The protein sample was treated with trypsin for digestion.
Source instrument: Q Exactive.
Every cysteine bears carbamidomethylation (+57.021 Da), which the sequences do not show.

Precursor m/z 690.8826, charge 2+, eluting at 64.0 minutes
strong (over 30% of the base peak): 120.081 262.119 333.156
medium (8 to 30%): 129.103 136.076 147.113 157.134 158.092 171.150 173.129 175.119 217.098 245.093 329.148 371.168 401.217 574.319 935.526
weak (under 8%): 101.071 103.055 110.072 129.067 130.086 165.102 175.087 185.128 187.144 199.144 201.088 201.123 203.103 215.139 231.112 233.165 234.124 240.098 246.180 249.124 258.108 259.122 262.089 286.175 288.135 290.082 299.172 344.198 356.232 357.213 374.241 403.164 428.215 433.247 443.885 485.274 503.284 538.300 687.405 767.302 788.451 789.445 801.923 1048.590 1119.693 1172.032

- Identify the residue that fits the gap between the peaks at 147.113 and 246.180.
  The interval measures 99.067 and matches valine (V), residue mass 99.068.

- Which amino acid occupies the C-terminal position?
  Lysine, written K.

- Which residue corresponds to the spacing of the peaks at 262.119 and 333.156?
  The interval measures 71.037 and matches alanine (A), residue mass 71.037.

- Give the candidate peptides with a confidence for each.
  FNAIFTLAEQVK (99%)

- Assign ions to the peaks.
  y1 +K at 147.113 | y2 +V at 246.180 | y3 +Q at 374.241 | y4 +E at 503.284 | y5 +A at 574.319 | y6 +L at 687.405 | y7 +T at 788.451 | y8 +F at 935.526 | b2 +FN at 262.119 | b3 +A at 333.156 | y1-H2O at 129.103 | y1-NH3 at 130.086 | y3-H2O at 356.232 | y3-NH3 at 357.213 | y4-H2O at 485.274 | b2-NH3 at 245.093 | a2 at 234.124 | int(AI-CO) at 157.134 | int(AI) at 185.128 | int(TL-CO) at 187.144 | int(AE) at 201.088 | int(TL) at 215.139 | int(FT-H2O) at 231.112 | int(EQ-H2O) at 240.098 | int(FT) at 249.124 | int(EQ) at 258.108 | int(TLA) at 286.175 | int(NAI) at 299.172 | int(AEQ) at 329.148 | int(AEQV) at 428.215 | int(AIFT) at 433.247 | immonium Q at 101.071 | immonium F at 120.081